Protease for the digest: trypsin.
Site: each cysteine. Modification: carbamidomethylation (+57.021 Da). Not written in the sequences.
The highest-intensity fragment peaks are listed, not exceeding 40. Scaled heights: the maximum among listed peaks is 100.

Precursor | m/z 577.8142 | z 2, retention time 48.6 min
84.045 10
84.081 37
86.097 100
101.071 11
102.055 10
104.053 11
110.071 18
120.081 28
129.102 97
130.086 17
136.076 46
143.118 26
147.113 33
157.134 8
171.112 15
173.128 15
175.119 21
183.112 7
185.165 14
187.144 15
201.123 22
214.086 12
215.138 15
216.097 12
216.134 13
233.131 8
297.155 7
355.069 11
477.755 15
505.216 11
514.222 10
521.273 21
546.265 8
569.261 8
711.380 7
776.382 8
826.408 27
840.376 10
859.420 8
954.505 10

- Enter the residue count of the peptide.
  It contains 11 residues.

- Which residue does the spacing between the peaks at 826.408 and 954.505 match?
  The peaks are 128.097 apart, matching lysine (K) with residue mass 128.095.

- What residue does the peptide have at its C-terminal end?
  That is lysine (K).

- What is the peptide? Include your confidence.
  {"ISKDAFAAGFK": 0.99}

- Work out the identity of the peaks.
  84.081 = imm. K-NH3 | 86.097 = imm. L/I | 120.081 = imm. F | 129.102 = y1-H2O | 130.086 = y1-NH3 | 147.113 = y1 | 173.128 = a2 | 183.112 = b2-H2O | 201.123 = b2 | 477.755 = y9++ | 521.273 = y10++ | 711.380 = y7 | 826.408 = y8 | 954.505 = y9